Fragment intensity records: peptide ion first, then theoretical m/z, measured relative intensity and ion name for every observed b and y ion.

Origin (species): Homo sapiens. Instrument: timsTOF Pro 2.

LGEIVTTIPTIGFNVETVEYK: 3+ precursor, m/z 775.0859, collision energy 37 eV
> 300.16,83.7 b(3)+
> 413.24,45.7 b(4)+
> 434.23,75.0 y(7)++
> 439.22,23.9 y(3)+
> 491.25,73.4 y(8)++
> 512.31,39.7 b(5)+
> 538.29,33.2 y(4)+
> 564.78,66.8 y(9)++
> 613.36,60.9 b(6)+
> 639.33,82.1 y(5)+
> 649.83,47.3 y(11)++
> 700.36,16.8 y(12)++
> 714.40,65.2 b(7)+
> 748.89,66.8 y(13)++
> 768.38,72.3 y(6)+
> 805.43,59.2 y(14)++
> 827.49,53.8 b(8)+
> 867.45,100.0 y(7)+
> 981.49,23.9 y(8)+
> 1025.59,27.7 b(10)+
> 1128.56,23.4 y(9)+
> 1138.67,35.3 b(11)+
> 1185.58,28.3 y(10)+
> 1195.69,19.0 b(12)+
> 1298.66,26.1 y(11)+
> 1456.80,37.0 b(14)+
> 1496.76,4.9 y(13)+

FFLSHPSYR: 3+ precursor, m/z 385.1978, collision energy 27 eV
> 295.14,37.3 b(2)+
> 330.17,37.6 y(5)++
> 338.18,26.5 y(2)+
> 425.21,31.5 y(3)+
> 430.22,26.2 y(7)++
> 503.76,32.6 y(8)++
> 522.27,100.0 y(4)+
> 659.33,46.7 y(5)+
> 729.37,13.1 b(6)+
> 746.36,56.2 y(6)+
> 859.44,18.7 y(7)+

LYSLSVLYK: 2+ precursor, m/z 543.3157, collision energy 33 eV
> 277.15,37.3 b(2)+
> 310.18,39.6 y(2)+
> 364.19,46.2 b(3)+
> 423.26,49.5 y(3)+
> 477.27,27.4 b(4)+
> 522.33,59.4 y(4)+
> 609.36,100.0 y(5)+
> 663.37,38.7 b(6)+
> 722.44,41.0 y(6)+
> 809.48,95.3 y(7)+
> 972.54,56.6 y(8)+

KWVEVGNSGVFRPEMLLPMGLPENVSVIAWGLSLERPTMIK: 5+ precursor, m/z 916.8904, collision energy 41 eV
> 699.38,41.8 b(6)+
> 715.89,27.3 y(12)++
> 745.44,58.8 y(6)+
> 751.41,55.8 y(13)++
> 793.41,51.5 b(14)++
> 807.96,62.4 y(14)++
> 901.01,100.0 y(16)++
> 915.47,55.2 b(16)++
> 950.54,13.9 y(17)++
> 972.01,90.3 b(17)++
> 1007.56,40.0 y(18)++
> 1074.60,30.9 y(9)+
> 1086.06,47.3 b(19)++
> 1114.57,38.8 b(20)++
> 1120.61,85.4 y(20)++
> 1171.11,25.5 b(21)++
> 1203.62,50.3 b(11)+
> 1244.70,27.9 y(11)+
> 1319.71,58.8 y(24)++
> 1430.78,60.0 y(12)+
> 1432.79,32.1 y(26)++

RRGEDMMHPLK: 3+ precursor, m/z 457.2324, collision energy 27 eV
> 260.20,54.5 y(2)+
> 307.65,79.0 b(5)++
> 357.25,52.8 y(3)+
> 373.17,23.9 b(6)++
> 438.69,44.3 b(7)++
> 494.31,38.1 y(4)+
> 507.22,100.0 b(8)++
> 555.75,70.5 b(9)++
> 612.29,64.2 b(10)++
> 614.30,23.9 b(5)+
> 745.34,51.1 b(6)+
> 756.39,33.0 y(6)+
> 876.38,48.9 b(7)+
> 1000.46,27.3 y(8)+
> 1013.44,41.5 b(8)+